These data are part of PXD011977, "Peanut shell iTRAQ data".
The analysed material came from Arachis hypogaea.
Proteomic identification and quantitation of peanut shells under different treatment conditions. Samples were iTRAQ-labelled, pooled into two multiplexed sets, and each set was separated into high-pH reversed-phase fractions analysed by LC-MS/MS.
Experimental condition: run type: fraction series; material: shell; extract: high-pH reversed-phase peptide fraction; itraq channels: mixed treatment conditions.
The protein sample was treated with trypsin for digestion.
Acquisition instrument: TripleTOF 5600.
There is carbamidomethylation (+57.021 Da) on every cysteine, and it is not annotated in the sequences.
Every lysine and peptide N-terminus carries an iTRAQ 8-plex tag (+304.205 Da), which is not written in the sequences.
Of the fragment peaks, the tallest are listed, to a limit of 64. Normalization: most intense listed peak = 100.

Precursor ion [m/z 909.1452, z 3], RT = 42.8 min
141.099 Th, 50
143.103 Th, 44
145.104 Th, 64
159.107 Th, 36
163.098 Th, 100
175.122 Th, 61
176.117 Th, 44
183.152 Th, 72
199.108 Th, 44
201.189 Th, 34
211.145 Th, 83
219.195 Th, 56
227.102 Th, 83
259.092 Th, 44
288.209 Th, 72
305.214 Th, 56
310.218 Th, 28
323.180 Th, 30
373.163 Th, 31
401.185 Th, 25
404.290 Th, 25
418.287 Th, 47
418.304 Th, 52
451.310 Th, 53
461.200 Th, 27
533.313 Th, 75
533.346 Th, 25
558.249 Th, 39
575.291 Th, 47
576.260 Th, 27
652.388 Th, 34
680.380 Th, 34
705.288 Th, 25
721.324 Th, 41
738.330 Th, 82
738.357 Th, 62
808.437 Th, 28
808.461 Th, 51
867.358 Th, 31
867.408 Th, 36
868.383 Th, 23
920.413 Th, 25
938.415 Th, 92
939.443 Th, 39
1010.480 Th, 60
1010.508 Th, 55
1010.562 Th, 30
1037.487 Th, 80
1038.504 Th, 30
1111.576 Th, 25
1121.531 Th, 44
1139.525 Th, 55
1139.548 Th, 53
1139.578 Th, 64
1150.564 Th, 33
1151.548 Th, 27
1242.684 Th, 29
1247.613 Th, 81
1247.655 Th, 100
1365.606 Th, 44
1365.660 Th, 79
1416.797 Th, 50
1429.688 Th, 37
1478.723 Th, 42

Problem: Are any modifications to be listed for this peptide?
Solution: No, none to report.

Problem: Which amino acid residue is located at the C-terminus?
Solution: It is arginine (R).

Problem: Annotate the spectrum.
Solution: [(175.122, "y1 +R"), (738.330, "y6"), (938.415, "y8 +AE"), (1037.487, "y9 +V"), (1150.564, "y10 +L"), (1247.613, "y11 +P"), (418.304, "b1 +L"), (533.313, "b2 +D"), (680.380, "b3 +F"), (808.461, "b4 +Q"), (1010.508, "b6 +SD"), (1139.548, "b7 +E"), (1365.660, "b9 +PE"), (1478.723, "b10 +L"), (461.200, "y4-NH3"), (558.249, "y5-NH3"), (721.324, "y6-NH3"), (920.413, "y8-H2O"), (1121.531, "b7-H2O"), (652.388, "a3"), (305.214, "cleaved tag")]

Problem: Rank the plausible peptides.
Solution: LDFQSDEPELPLVAEYPSSER
Reliability: 0.99

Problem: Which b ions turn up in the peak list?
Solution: b1, b2, b3, b4, b6, b7, b9 and b10.